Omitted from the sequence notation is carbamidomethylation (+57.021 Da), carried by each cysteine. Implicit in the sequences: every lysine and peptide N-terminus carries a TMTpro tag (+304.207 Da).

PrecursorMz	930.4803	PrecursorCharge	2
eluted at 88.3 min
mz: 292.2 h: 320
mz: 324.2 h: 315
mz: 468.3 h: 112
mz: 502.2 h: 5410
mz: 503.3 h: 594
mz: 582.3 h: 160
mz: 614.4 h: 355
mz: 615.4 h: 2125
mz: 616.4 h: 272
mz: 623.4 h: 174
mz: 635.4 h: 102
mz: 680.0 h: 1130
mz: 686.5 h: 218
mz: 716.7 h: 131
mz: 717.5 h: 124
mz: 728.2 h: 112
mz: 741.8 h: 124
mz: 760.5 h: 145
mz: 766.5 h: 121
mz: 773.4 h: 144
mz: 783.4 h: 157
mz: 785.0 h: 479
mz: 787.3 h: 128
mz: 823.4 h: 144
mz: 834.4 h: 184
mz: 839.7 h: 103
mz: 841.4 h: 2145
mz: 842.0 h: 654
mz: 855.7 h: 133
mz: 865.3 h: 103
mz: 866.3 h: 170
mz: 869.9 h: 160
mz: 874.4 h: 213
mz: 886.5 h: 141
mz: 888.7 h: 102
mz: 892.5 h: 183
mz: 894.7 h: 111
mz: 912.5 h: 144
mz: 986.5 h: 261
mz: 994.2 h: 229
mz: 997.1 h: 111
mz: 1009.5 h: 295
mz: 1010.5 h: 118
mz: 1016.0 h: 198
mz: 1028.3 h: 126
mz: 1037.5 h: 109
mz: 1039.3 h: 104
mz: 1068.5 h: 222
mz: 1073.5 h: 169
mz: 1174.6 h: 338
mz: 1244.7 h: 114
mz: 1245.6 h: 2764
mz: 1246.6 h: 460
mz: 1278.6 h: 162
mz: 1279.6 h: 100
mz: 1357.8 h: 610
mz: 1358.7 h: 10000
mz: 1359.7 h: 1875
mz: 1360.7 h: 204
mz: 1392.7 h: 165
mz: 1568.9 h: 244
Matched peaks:
292.2: y2 +LC
502.2: y4 +PL
615.4: y5 +I
686.5: y6 +A
874.4: y8 +ST
986.5: b6
1174.6: b8 +ST
1245.6: b9 +A
1358.7: b10 +I
1568.9: b12 +PL
503.3: y4 isotope
616.4: y5 isotope
1246.6: b9 isotope
1359.7: b10 isotope
Best hit: YNPGSYSTAIPLLC (99%)
Modifications: only the fixed ones
Molecular formula: C78[13C]7H131N17[15N]2O25S
Precursor mass error: +0.0 ppm
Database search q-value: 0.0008
Source protein: Retinol-binding protein 3 (RBP3, P10745)
Position in protein: 784-797
Protein's organism: Homo sapiens
Termini: one end was not made by the enzyme

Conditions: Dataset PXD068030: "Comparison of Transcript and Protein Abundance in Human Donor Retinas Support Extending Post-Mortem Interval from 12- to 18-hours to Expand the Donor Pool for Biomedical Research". Sample organism: Homo sapiens. Recorded for this sample: material: retina (macular punch inferior to fovea); mixed in multiplex: post-mortem interval 12 h and 18 h, 7 donors; fraction: high pH fraction 29% acetonitrile. Proteins were subjected to digestion with trypsin. MS/MS on Orbitrap Eclipse, fragmentation by CID. MS2 resolution: low (0.5 m/z tolerance).